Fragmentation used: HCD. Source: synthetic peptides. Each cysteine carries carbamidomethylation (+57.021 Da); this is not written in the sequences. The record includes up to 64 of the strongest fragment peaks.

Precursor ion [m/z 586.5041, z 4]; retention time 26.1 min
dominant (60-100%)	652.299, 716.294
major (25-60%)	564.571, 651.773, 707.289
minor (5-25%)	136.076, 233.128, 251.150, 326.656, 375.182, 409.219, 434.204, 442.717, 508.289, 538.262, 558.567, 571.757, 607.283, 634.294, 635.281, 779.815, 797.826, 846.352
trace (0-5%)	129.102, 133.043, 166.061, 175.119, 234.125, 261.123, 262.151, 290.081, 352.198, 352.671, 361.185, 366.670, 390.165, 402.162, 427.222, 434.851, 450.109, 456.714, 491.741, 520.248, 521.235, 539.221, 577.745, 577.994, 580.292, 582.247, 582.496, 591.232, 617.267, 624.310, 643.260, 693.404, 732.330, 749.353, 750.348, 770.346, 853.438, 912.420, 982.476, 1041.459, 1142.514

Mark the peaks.
| m/z | ion |
|---|---|
| 133.043 | imm C(cam) |
| 136.076 | imm Y |
| 175.119 | y1 |
| 233.128 | PY-CO internal |
| 251.150 | b2 |
| 261.123 | PY internal |
| 262.151 | y2 |
| 290.081 | EC internal |
| 326.656 | b6++ |
| 352.198 | b3 |
| 366.670 | b7-NH3++ |
| 375.182 | b7++ |
| 390.165 | PYE internal |
| 402.162 | TGEN internal |
| 409.219 | b4 |
| 427.222 | y7++ |
| 434.851 | y10+++ |
| 450.109 | ECC internal |
| 456.714 | b8++ |
| 491.741 | y8++ |
| 508.289 | y4 |
| 520.248 | b5-H2O |
| 521.235 | b9++ |
| 538.262 | b5 |
| 564.571 | y13+++ |
| 571.757 | y9++ |
| 582.247 | parent-NH3++++ |
| 582.496 | parent-NH3++++ iso1 |
| 624.310 | a6 |
| 634.294 | b6-H2O |
| 635.281 | b6-NH3 |
| 643.260 | y10-NH3++ |
| 651.773 | y10++ |
| 652.299 | b6 |
| 693.404 | y6 |
| 707.289 | y11-H2O++ |
| 716.294 | y11++ |
| 732.330 | b7-NH3 |
| 749.353 | b7 |
| 797.826 | y12++ |
| 846.352 | y13++ |
| 853.438 | y7 |
| 912.420 | b8 |
| 982.476 | y8 |
| 1041.459 | b9 |
| 1142.514 | y9 |

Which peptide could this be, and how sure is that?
{"IHTGENPYECCECGKVFSR": "99%"}

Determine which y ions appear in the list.
y1, y2, y4, y6, y7, y8, y9, y10, y11, y12 and y13.